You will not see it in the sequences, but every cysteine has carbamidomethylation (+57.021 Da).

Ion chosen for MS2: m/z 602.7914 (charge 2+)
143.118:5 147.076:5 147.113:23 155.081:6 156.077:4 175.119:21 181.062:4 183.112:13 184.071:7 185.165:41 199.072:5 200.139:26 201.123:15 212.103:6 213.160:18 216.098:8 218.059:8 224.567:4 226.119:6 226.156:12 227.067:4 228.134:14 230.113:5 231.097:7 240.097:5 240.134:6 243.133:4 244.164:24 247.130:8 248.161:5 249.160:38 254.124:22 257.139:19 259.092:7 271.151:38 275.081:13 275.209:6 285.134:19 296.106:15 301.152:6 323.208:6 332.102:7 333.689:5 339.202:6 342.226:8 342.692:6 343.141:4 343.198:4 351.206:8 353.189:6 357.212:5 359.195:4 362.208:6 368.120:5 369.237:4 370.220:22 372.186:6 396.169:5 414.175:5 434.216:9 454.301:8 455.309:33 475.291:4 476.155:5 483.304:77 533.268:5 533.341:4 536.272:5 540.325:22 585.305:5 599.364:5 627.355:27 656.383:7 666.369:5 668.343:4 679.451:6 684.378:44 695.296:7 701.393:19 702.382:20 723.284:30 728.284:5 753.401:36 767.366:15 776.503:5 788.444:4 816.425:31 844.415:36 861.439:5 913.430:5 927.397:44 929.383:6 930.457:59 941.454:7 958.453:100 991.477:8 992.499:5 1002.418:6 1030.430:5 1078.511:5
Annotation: b9 = 958.45, b4 = 483.30, a9 = 930.46, b7 = 684.38, b2 = 271.15, b8 = 844.42, a4 = 455.31, b6 = 627.36, b2-NH3 = 254.12, b5 = 540.33, b3 = 370.22, a3 = 342.23, y2 = 247.13, a7 = 656.38, GCN internal = 332.10, b3-NH3 = 353.19, b7²⁺ = 342.69, b7-H2O²⁺ = 333.69, b7-H2O = 666.37, VIGS internal = 357.21, a6 = 599.36, b10²⁺ = 536.27
Match: NRVIGSGCNLD (confidence 0.99)
Modifications: only the fixed ones; Error: +1.3 ppm; Share of listed intensity explained: 40%; Observed mass: 1203.568 Da

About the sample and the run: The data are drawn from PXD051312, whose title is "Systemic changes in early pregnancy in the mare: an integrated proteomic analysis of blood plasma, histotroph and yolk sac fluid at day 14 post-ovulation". The material is from Equus caballus. Enzyme used for proteolysis: trypsin. Frag. method: HCD.